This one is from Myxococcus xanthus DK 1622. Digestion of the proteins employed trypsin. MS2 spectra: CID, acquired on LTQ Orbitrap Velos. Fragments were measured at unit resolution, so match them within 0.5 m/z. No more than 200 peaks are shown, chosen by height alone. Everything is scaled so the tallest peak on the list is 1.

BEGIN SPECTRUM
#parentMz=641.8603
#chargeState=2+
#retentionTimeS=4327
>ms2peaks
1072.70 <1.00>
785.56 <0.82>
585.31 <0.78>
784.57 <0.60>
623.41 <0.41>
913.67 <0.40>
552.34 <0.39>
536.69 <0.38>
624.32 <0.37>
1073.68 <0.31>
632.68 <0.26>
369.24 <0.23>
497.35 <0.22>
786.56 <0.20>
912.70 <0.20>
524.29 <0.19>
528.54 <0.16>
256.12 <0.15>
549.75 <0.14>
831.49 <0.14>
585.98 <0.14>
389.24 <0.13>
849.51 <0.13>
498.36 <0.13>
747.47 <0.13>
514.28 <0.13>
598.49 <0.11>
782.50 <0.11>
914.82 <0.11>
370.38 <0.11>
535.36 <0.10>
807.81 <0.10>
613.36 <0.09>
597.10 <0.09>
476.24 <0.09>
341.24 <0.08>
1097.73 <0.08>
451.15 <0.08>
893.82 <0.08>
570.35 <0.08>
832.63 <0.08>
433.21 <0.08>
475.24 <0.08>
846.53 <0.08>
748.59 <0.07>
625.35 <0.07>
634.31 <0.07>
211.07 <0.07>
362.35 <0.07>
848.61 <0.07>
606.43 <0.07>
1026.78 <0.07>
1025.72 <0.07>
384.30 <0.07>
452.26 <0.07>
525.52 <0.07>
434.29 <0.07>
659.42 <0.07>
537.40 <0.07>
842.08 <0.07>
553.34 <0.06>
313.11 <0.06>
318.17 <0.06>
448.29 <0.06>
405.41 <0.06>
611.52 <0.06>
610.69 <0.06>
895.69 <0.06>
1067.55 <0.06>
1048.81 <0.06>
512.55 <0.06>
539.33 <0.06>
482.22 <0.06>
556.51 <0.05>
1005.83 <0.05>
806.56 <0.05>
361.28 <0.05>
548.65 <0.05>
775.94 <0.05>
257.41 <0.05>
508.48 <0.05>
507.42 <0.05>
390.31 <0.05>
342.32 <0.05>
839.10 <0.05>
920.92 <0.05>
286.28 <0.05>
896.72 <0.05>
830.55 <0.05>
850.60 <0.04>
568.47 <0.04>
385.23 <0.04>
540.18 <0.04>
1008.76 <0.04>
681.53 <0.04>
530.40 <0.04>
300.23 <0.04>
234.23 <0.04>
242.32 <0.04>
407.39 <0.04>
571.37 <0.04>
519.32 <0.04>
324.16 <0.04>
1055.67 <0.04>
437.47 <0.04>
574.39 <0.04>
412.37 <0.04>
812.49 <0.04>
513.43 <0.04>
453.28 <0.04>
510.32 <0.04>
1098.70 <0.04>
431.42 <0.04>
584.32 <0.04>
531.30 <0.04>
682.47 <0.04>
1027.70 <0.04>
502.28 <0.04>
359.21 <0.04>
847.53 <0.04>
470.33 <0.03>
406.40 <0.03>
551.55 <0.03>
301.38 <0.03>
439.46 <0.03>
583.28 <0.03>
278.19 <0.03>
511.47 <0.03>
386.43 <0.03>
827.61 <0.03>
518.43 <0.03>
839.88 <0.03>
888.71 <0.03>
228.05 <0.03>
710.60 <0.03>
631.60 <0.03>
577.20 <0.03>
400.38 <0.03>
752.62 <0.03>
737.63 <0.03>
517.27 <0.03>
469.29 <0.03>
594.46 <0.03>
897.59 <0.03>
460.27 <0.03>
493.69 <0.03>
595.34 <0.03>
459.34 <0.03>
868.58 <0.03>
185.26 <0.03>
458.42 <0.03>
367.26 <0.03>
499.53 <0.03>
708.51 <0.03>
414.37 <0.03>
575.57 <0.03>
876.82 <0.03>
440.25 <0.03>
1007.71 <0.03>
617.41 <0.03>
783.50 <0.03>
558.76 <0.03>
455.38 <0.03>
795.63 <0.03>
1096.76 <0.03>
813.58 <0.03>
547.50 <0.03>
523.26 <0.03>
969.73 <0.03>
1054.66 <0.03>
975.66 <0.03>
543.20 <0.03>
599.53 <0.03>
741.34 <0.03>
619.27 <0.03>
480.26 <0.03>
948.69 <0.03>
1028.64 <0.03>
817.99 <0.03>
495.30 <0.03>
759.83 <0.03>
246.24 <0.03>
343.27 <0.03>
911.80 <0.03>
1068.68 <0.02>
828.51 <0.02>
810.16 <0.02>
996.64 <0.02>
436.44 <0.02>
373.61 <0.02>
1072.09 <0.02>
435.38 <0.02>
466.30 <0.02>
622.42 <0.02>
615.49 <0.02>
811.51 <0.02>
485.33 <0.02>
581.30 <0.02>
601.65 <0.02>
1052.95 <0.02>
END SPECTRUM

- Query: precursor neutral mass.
  Multiplying (m/z − 1.00728) by 2 gives a neutral mass of 1281.706 Da.

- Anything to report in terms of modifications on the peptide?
  No.

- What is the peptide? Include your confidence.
  LPPEVLVQEMK
Confidence in the match: 99%

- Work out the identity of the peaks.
  y2 278.19, y3-H2O 389.24, y4 535.36, y9++ or b5 536.69, y10++ 585.31, y6 747.47, y8 975.66, y9 1072.70, y9 M+1 1073.68